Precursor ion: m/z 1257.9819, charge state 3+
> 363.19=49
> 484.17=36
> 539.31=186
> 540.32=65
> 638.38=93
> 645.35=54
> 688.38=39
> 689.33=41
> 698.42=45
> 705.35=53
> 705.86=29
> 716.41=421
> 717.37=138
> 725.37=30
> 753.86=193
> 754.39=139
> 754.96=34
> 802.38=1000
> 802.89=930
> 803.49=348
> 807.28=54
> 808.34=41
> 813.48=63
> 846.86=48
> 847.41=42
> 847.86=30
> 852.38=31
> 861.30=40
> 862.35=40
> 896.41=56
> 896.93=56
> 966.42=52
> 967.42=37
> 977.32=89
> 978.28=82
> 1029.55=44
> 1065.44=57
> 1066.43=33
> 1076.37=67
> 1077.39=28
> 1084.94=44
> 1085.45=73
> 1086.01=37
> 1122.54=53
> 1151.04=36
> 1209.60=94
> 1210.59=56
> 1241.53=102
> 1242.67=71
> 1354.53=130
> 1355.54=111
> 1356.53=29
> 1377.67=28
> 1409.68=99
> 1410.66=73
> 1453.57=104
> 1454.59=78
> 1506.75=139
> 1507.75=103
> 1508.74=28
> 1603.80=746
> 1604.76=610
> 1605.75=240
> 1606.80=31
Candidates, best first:
  HPLILAAPPPDSPAAEDVYDVPPPAPDLYDVPPGLR - very high, 99%
PTMs: none; Formula: C175H263N41O52; Matched intensity: 59%; Bonds covered: 15 of 35; Taxon: Mus musculus; Precursor neutral mass: 3770.924 Da; Order taken from the database: H1-A6, P9-D11, P13-A14, A15-D17, Y19-V21, P24-A25, P26-D27, L28-D30, P32-R36
Assignments: 539.31 y5 | 540.32 y5 13C | 638.38 y6 | 645.35 b6 | 688.38 a7 | 689.33 b14++ | 698.42 b7-H2O | 705.35 y13++ | 716.41 b7 | 717.37 b7 13C | 753.86 y14++ | 802.38 y15++ | 813.48 b8 | 846.86 b17++ | 896.41 b18++ | 1029.55 y9 | 1084.94 b21++ | 1122.54 b11 | 1209.60 b12 | 1210.59 b12 13C | 1241.53 y11 | 1242.67 y11 13C | 1377.67 b14 | 1409.68 y13 | 1410.66 y13 13C | 1506.75 y14 | 1507.75 y14 13C | 1603.80 y15 | 1604.76 y15 13C

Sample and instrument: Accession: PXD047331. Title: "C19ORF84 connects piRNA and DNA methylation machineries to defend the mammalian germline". The sample was obtained from Mus musculus. Cleaved with trypsin. MS instrument: Orbitrap Fusion Lumos | fragmentation: HCD. Fragment tolerance: 0.5 m/z.